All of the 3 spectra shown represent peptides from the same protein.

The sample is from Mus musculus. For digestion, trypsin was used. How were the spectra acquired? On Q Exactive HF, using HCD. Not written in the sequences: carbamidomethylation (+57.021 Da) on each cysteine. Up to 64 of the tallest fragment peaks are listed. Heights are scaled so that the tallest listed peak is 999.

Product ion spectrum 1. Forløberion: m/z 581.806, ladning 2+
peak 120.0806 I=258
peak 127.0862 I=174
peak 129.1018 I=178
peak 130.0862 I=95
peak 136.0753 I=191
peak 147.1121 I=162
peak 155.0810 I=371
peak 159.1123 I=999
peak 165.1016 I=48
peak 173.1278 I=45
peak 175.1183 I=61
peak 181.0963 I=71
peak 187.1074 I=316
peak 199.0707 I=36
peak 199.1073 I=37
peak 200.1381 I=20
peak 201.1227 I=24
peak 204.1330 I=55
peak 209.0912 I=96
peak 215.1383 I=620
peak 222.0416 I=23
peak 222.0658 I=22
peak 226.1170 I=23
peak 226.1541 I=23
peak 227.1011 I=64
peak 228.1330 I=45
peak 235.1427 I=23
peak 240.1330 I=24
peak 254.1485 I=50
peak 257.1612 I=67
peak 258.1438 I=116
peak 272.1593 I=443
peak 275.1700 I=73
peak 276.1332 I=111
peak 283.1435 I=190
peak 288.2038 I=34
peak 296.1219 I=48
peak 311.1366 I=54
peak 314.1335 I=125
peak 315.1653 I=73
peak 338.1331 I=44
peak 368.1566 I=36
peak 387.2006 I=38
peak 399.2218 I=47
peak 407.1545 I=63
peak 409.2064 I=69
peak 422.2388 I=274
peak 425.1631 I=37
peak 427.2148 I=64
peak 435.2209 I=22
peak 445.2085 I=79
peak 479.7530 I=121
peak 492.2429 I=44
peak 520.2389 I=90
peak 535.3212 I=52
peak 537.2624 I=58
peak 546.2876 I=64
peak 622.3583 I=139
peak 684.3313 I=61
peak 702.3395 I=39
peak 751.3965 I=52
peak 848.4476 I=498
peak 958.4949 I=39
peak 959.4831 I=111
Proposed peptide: SVQPESIFQK
Match confidence: secure
Assignments: 120.0806 [imm F]; 129.1018 [y1-H2O]; 130.0862 [y1-NH3]; 147.1121 [y1]; 159.1123 [a2]; 173.1278 [int(SI-CO)]; 187.1074 [b2]; 199.1073 [int(PE-CO)]; 200.1381 [int(VQ-CO)]; 201.1227 [int(SI)]; 209.0912 [int(PE-H2O)]; 226.1170 [int(QP)]; 227.1011 [int(PE)]; 228.1330 [int(VQ)]; 257.1612 [y2-H2O]; 258.1438 [y2-NH3]; 275.1700 [y2]; 276.1332 [int(FQ)]; 296.1219 [int(PES-H2O)]; 314.1335 [int(PES)]; 315.1653 [b3]; 422.2388 [y3]; 427.2148 [int(PESI)]; 479.7530 [y8-H2O^2+]; 535.3212 [y4]; 622.3583 [y5]; 702.3395 [int(PESIFQ)]; 751.3965 [y6]; 848.4476 [y7]; 958.4949 [y8-H2O]; 959.4831 [y8-NH3]

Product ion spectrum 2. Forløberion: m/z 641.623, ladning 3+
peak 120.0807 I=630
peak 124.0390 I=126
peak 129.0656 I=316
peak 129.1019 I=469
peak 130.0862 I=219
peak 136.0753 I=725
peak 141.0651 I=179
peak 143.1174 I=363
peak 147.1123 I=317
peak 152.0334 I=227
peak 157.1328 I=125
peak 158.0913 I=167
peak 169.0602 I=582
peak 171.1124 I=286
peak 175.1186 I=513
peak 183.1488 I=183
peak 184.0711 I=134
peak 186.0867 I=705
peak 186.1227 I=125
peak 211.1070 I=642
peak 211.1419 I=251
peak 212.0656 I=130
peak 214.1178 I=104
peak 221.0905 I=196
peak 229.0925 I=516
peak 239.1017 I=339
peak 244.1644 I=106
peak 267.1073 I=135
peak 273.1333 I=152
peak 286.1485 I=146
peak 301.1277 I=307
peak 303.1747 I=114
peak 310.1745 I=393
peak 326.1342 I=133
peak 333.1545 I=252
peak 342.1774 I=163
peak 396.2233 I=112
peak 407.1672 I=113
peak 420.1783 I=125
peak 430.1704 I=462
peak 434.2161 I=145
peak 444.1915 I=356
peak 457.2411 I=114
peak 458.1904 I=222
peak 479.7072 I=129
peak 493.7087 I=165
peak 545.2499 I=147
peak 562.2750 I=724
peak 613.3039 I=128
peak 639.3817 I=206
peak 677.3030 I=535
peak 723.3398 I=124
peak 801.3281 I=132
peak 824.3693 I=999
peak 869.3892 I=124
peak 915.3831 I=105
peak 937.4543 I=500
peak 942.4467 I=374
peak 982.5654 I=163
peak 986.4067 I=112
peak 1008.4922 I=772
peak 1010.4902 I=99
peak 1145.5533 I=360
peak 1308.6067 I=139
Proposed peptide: GQYEHYHAIFDQMQR
Match confidence: secure
Assignments: 120.0807 [imm F]; 136.0753 [imm Y]; 158.0913 [a2]; 169.0602 [b2-NH3]; 175.1186 [y1]; 186.0867 [b2]; 267.1073 [int(EH)]; 273.1333 [int(HY-CO)]; 286.1485 [y2-NH3]; 301.1277 [int(HY)]; 303.1747 [y2]; 430.1704 [int(YEH)]; 434.2161 [y3]; 458.1904 [b7^2+]; 493.7087 [b8^2+]; 545.2499 [y4-NH3]; 562.2750 [y4]; 677.3030 [y5]; 723.3398 [y11^2+]; 824.3693 [y6]; 869.3892 [y13^2+]; 937.4543 [y7]; 986.4067 [b8]; 1008.4922 [y8]; 1145.5533 [y9]; 1308.6067 [y10]

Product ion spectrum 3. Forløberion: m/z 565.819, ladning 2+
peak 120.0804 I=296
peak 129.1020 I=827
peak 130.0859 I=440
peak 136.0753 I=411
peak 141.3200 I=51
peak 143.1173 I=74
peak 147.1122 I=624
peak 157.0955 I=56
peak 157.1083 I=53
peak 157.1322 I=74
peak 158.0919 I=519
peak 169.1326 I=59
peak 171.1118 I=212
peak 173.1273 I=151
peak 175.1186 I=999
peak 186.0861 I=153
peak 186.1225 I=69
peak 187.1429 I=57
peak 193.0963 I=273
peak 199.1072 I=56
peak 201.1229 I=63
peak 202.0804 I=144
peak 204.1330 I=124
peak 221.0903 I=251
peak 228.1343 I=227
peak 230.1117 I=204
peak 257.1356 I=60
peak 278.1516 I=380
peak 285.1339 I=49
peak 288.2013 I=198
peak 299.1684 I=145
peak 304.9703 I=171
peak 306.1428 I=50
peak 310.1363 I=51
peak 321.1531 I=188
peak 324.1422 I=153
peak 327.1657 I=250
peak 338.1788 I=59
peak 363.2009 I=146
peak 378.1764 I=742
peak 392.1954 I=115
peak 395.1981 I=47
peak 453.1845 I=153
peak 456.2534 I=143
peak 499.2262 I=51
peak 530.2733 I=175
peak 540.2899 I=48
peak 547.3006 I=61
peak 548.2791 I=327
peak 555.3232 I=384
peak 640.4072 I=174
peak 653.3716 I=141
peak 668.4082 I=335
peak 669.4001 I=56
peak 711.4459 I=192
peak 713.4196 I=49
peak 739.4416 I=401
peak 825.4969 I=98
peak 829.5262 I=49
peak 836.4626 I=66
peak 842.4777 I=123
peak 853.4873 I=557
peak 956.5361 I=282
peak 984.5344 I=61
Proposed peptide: REVAVLANMK
Match confidence: secure
Assignments: 129.1020 [y1-H2O]; 130.0859 [y1-NH3]; 147.1122 [y1]; 278.1516 [y2]; 299.1684 [int(LAN)]; 392.1954 [y3]; 456.2534 [b4]; 555.3232 [b5]; 668.4082 [b6]; 711.4459 [a7]; 739.4416 [b7]; 825.4969 [a8]; 836.4626 [b8-NH3]; 853.4873 [b8]; 956.5361 [a9]; 984.5344 [b9]

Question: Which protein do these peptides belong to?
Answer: Serine/threonine-protein kinase Nek1 (Nek1, P51954).

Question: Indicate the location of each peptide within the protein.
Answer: REVAVLANMK (50-59), GQYEHYHAIFDQMQR (440-454), SVQPESIFQK (928-937).

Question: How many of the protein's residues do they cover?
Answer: 35 of the 1203 residues, or 3%.